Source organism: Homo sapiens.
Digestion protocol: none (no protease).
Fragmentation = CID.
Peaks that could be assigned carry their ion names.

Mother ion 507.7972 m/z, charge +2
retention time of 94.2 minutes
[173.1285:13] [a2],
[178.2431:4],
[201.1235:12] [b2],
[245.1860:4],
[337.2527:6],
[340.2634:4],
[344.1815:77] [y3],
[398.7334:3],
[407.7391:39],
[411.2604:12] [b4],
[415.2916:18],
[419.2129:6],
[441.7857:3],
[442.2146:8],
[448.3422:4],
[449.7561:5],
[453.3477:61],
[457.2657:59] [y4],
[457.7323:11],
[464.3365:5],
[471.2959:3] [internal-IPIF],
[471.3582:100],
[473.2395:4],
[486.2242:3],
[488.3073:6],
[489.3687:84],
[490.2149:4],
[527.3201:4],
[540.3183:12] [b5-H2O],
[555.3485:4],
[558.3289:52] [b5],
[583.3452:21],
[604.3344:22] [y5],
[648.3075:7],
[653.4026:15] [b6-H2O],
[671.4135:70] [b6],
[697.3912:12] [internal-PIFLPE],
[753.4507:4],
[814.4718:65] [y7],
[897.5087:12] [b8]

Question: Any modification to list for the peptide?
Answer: Modifications to report: none.

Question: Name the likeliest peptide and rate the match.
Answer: SIPIFLPEV
Conf.: 99%

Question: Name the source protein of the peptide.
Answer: NADH dehydrogenase [ubiquinone] 1 alpha subcomplex subunit 10, mitochondrial (NDUFA10, O95299), residues 309 to 317.